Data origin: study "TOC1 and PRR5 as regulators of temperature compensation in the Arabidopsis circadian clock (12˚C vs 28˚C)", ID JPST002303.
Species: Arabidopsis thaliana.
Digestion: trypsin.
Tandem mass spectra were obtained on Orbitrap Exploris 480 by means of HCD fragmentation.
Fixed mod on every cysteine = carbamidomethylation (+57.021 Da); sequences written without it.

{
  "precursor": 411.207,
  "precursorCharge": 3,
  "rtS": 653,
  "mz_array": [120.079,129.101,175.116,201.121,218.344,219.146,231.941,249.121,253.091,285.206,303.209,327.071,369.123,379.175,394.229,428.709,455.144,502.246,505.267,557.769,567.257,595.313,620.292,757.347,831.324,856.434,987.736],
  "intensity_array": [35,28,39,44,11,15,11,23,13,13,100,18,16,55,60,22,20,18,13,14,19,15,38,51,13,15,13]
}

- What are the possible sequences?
  - VEFVHDSDKR	99%

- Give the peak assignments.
  175.116,y1+
303.209,y2+
505.267,y4+
620.292,y5+
757.347,y6+
379.175,y6++
428.709,y7++
502.246,y8++
201.121,a2+
253.091,int. HD
455.144,int. HDSD
120.079,immonium F

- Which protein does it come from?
  DEAD-box ATP-dependent RNA helicase 52 (RH52, Q9M2F9), residues 377 to 386.

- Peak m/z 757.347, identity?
  At m/z 757.347: y6+, corresponding to the last 6 residues (HDSDKR), charge 1+.